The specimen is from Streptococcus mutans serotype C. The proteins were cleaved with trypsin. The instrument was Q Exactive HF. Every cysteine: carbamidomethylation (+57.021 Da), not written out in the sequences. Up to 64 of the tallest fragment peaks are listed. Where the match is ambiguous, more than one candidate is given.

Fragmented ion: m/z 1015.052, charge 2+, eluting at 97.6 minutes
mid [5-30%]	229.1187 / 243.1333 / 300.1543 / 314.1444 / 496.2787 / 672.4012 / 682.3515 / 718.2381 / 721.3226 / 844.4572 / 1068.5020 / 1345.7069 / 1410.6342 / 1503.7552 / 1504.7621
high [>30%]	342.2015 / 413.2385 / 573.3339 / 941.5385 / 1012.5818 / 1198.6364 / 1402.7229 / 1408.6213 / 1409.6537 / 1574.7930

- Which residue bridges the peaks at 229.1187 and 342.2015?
  Here the gap is 113.0828, a match for leucine or isoleucine (L/I) with its residue mass of 113.0841.

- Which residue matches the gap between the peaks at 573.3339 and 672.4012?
  The peaks are 99.0673 apart, matching valine (V) with residue mass 99.0684.

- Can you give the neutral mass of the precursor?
  Subtract 1.00728 from the m/z and multiply the result by 2: 2028.089 Da.

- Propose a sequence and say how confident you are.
  IDLIATGFGEAPTAVNQAIK [confident]

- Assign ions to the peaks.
  b2: 229.1187
NQA internal: 314.1444
b3: 342.2015
DLIA internal: 413.2385
y5: 573.3339
y6: 672.4012
y17 2+: 844.4572
y9: 941.5385
y10: 1012.5818
y12: 1198.6364
y13: 1345.7069
y14: 1402.7229
y15: 1503.7552
y15 13C: 1504.7621
y16: 1574.7930

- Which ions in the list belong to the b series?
  b2 and b3.